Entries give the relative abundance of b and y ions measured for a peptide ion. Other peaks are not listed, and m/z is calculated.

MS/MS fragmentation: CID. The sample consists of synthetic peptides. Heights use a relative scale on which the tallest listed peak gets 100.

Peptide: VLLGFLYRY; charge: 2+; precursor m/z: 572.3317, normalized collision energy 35
[
182.08; 8 (y1)
213.16; 41 (b2)
326.24; 16 (b3)
338.18; 15 (y2)
381.20; 1 (y5^2+)
383.27; 7 (b4)
466.26; 52 (y7^2+)
481.79; 64 (b8^2+)
501.25; 47 (y3)
522.80; 5 (y8^2+)
530.33; 31 (b5)
614.33; 45 (y4)
643.42; 30 (b6)
761.40; 29 (y5)
806.48; 9 (b7)
818.42; 80 (y6)
931.50; 100 (y7)
962.58; 26 (b8)
1044.59; 2 (y8)
]

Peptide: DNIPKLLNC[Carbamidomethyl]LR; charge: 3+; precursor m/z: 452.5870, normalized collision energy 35
[
175.12; 1 (y1)
224.62; 1 (y3^2+)
230.08; 25 (b2)
281.64; 4 (y4^2+)
288.20; 2 (y2)
338.18; 2 (y5^2+)
341.20; 1 (b6^2+)
343.16; 13 (b3)
394.73; 1 (y6^2+)
397.74; 2 (b7^2+)
440.21; 1 (b4)
448.23; 1 (y3)
454.76; 1 (b8^2+)
458.77; 1 (y7^2+)
507.30; 100 (y8^2+)
534.78; 1 (b9^2+)
562.28; 10 (y4)
563.84; 27 (y9^2+)
568.31; 1 (b5)
591.32; 1 (b10^2+)
620.86; 1 (y10^2+)
675.36; 1 (y5)
681.39; 1 (b6)
788.44; 1 (y6)
794.48; 1 (b7)
908.52; 1 (b8)
1068.55; 1 (b9)
]

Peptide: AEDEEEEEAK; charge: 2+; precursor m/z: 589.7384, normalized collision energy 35
[
201.09; 18 (b2)
218.15; 5 (y2)
316.11; 8 (b3)
347.19; 7 (y3)
432.19; 1 (y7^2+)
445.16; 9 (b4)
476.24; 14 (y4)
489.70; 6 (y8^2+)
554.22; 5 (y9^2+)
574.20; 9 (b5)
605.28; 19 (y5)
703.24; 6 (b6)
734.32; 27 (y6)
832.28; 6 (b7)
863.36; 16 (y7)
961.33; 10 (b8)
978.39; 100 (y8)
1032.36; 9 (b9)
1107.43; 1 (y9)
]

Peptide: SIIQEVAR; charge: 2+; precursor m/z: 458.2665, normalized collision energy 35
[
175.12; 5 (y1)
201.12; 35 (b2)
246.16; 12 (y2)
301.67; 1 (y5^2+)
314.21; 17 (b3)
345.22; 10 (y3)
358.21; 95 (y6^2+)
414.75; 1 (y7^2+)
442.27; 9 (b4)
474.27; 27 (y4)
571.31; 6 (b5)
602.33; 53 (y5)
670.38; 7 (b6)
715.41; 100 (y6)
741.41; 5 (b7)
828.49; 1 (y7)
]

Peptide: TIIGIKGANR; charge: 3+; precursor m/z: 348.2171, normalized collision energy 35
[
145.08; 1 (y2^2+)
175.12; 1 (y1)
180.60; 1 (y3^2+)
209.11; 1 (y4^2+)
215.14; 12 (b2)
273.16; 1 (y5^2+)
289.16; 1 (y2)
313.72; 1 (b6^2+)
328.22; 1 (b3)
329.70; 1 (y6^2+)
342.23; 14 (b7^2+)
358.21; 8 (y7^2+)
360.20; 1 (y3)
385.24; 1 (b4)
414.76; 100 (y8^2+)
417.22; 1 (y4)
434.77; 5 (b9^2+)
471.30; 2 (y9^2+)
498.33; 1 (b5)
545.32; 1 (y5)
626.42; 1 (b6)
658.40; 1 (y6)
683.45; 1 (b7)
715.42; 1 (y7)
]

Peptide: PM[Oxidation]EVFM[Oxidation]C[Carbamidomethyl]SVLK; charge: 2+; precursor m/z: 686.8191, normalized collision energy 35
[
245.10; 27 (b2)
260.20; 11 (y2)
359.27; 6 (y3)
374.14; 25 (b3)
377.19; 2 (y6^2+)
446.30; 10 (y4)
450.72; 2 (y7^2+)
473.21; 38 (b4)
500.25; 2 (y8^2+)
564.78; 2 (y9^2+)
606.33; 46 (y5)
620.27; 18 (b5)
638.29; 30 (y10^2+)
753.36; 28 (y6)
767.31; 9 (b6)
900.43; 100 (y7)
927.34; 5 (b7)
999.50; 34 (y8)
1014.37; 5 (b8)
1113.44; 19 (b9)
1128.54; 76 (y9)
1226.53; 16 (b10)
1275.58; 6 (y10)
]